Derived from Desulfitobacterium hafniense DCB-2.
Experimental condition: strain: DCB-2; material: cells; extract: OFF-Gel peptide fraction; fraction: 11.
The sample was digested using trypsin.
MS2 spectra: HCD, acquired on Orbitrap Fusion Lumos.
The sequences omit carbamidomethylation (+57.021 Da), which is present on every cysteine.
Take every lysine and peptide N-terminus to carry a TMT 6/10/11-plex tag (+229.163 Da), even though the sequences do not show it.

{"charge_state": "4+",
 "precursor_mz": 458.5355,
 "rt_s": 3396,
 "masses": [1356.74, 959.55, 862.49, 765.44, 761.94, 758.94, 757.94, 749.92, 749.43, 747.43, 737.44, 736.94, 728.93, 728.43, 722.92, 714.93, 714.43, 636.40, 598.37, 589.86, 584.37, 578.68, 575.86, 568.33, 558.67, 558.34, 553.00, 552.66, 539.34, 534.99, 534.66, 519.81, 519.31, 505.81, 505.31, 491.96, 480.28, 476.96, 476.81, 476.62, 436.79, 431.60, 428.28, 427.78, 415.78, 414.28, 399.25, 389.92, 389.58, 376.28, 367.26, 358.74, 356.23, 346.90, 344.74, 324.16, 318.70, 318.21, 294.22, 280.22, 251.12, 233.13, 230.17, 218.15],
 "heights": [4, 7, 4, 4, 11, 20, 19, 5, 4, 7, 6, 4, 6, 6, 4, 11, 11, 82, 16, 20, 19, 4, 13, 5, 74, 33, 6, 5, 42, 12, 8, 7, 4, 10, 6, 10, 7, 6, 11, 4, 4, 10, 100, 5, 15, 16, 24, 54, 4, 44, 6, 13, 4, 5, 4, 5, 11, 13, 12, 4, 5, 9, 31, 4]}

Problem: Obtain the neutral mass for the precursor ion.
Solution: That works out to 1830.113 Da: (m/z − 1.00728) × 4.

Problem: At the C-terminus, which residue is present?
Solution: The residue is lysine (K).

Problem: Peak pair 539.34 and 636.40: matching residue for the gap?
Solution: For a gap of 97.06, the match is proline (P), with residue mass 97.05.

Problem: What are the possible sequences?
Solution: KERPPEPYK (prob. 99%)

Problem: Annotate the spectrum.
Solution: 230.17 -> whole tag | 294.22 -> b1++ | 318.70 -> y3++ | 324.16 -> int(PPE) | 356.23 -> b5+++ | 358.74 -> b2++ | 376.28 -> y1+ | 399.25 -> b6+++ | 428.28 -> b3-NH3++ | 431.60 -> b7+++ | 436.79 -> b3++ | 476.81 -> b4-NH3++ | 480.28 -> y6++ | 539.34 -> y2+ | 589.86 -> b6-NH3++ | 598.37 -> b6++ | 636.40 -> y3+ | 728.43 -> b8++ | 728.93 -> b8++ 13C | 747.43 -> y4-H2O+ | 765.44 -> y4+ | 862.49 -> y5+ | 959.55 -> y6+

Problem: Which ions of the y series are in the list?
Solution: y1, y2, y3, y4, y5 and y6.

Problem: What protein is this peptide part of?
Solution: Large ribosomal subunit protein uL6 (rplF, B8G1Y1), residues 150 to 158.

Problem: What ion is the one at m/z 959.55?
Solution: m/z 959.55 corresponds to y6+, i.e. the last 6 residues (PPEPYK), charge 1+.

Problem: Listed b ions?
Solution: b1, b2, b3, b5, b6, b7 and b8.